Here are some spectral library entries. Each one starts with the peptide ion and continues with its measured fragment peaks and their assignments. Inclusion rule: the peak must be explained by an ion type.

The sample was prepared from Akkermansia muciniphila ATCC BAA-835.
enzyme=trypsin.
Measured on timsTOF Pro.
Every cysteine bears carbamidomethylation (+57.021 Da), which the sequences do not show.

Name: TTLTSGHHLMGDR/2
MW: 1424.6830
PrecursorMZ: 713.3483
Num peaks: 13
478.207 20 y4
555.756 31 y10^2
591.288 32 y5
670.348 18 a7
698.346 13 b7
728.348 43 y6
835.403 12 b8
865.408 15 y7
922.436 11 y8
1009.459 28 y9
1110.504 10 y10
1223.592 59 y11
1425.686 999 prec
Assignment confidence: 99%